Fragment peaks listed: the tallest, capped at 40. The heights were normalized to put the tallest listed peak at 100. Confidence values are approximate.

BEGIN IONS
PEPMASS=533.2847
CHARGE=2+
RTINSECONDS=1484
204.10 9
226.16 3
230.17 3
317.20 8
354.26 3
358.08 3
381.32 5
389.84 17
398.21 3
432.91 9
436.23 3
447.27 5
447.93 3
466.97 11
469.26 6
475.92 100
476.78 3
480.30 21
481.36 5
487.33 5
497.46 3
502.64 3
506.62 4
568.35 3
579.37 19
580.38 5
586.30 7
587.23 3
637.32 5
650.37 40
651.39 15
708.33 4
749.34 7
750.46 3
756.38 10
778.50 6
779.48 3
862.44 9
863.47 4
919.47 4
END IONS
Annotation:
m/z 204.10: y2 +GK
m/z 317.20: y3 +L
m/z 480.30: y4 +Y
m/z 579.37: y5 +V
m/z 650.37: y6 +A
m/z 778.50: y7 +K
m/z 389.84: y7^2
m/z 447.27: y8^2 +D
m/z 475.92: y9^2 +G
m/z 487.33: b5
m/z 586.30: b6 +V
m/z 749.34: b7 +Y
m/z 862.44: b8 +L
m/z 919.47: b9 +G
m/z 466.97: y9-18^2
m/z 398.21: b4-18
m/z 469.26: b5-18
m/z 568.35: b6-18
m/z 481.36: y4 M+1
m/z 580.38: y5 M+1
m/z 587.23: b6 M+1
m/z 651.39: y6 M+1
m/z 750.46: b7 M+1
m/z 779.48: y7 M+1
m/z 863.47: b8 M+1
Peptide candidates:
1. DGDKAVYLGK (confidence 0.99)
Chemical formula: C47H76N12O16
Precursor mass error: +4.3 ppm
Intensity explained: 83%
Bonds covered: 9 of 9
Source protein: phosphopyruvate hydratase (eno02, Q9LEK7)
Residues: 53-62

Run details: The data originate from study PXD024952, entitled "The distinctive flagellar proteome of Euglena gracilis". The sample analysed here came from Euglena gracilis. The sample: strain: Z1; medium: Hutner's medium; material: flagellar fraction. Digestion enzyme: trypsin. The measurements used LTQ Orbitrap Velos as the mass spectrometer and CID for fragmentation. Fragment m/z values are accurate only to about 0.5.